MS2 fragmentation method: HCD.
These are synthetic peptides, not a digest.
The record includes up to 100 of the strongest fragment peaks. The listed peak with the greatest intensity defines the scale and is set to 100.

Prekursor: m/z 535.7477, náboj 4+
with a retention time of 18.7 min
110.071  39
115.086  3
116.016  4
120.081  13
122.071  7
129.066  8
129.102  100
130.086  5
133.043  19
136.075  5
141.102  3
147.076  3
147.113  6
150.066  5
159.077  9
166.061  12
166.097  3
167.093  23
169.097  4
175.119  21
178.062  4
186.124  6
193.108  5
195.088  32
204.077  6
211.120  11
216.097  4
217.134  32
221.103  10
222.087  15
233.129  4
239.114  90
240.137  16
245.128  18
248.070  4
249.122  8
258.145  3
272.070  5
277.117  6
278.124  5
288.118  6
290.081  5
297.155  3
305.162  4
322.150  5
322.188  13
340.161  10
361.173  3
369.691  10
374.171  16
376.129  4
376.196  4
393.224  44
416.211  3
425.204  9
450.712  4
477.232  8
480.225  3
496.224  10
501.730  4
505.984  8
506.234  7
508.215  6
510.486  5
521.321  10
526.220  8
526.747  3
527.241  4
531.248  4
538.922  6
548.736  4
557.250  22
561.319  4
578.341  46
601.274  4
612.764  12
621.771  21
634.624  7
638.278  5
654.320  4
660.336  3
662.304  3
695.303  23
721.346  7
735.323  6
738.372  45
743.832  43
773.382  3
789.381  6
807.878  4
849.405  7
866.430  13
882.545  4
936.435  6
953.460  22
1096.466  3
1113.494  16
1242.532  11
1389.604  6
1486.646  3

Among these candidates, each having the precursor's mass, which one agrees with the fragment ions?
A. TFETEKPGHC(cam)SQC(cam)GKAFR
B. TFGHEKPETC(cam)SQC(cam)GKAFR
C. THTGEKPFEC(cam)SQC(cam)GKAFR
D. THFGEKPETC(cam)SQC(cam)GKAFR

Chosen: C (THTGEKPFEC(cam)SQC(cam)GKAFR).

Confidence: high, 99%
Explained peaks: 175.12 -> y1, 322.19 -> y2, 393.22 -> y3, 521.32 -> y4, 578.34 -> y5, 738.37 -> y6, 369.69 -> y6++, 866.43 -> y7, 953.46 -> y8, 477.23 -> y8++, 1113.49 -> y9, 557.25 -> y9++, 1242.53 -> y10, 621.77 -> y10++, 1389.60 -> y11, 695.30 -> y11++, 1486.65 -> y12, 743.83 -> y12++, 496.22 -> y12+++, 807.88 -> y13++, 538.92 -> y13+++, 634.62 -> y16+++, 510.49 -> y17++++, 239.11 -> b2, 340.16 -> b3, 654.32 -> b6, 305.16 -> y2-NH3, 561.32 -> y5-NH3, 721.35 -> y6-NH3, 361.17 -> y6-NH3++, 849.41 -> y7-NH3, 425.20 -> y7-NH3++, 936.44 -> y8-NH3, 1096.47 -> y9-NH3, 548.74 -> y9-NH3++, 612.76 -> y10-H2O++, 735.32 -> y12-NH3++, 221.10 -> b2-H2O, 322.15 -> b3-H2O, 508.22 -> b5-H2O, 211.12 -> a2, 531.25 -> precursor-H2O++++, 159.08 -> internal TG, 186.12 -> internal GK, 216.10 -> internal SQ, 217.13 -> internal PF-CO, 245.13 -> internal PF, 248.07 -> internal C(cam)S, 249.12 -> internal FE-CO, 258.15 -> internal EK, 272.07 -> internal EC(cam)-H2O, 277.12 -> internal FE, 288.12 -> internal TGE, 290.08 -> internal EC(cam), 374.17 -> internal PFE, 376.13 -> internal C(cam)SQ, 416.21 -> internal TGEK, 110.07 -> imm. H, 120.08 -> imm. F, 133.04 -> imm. C(cam)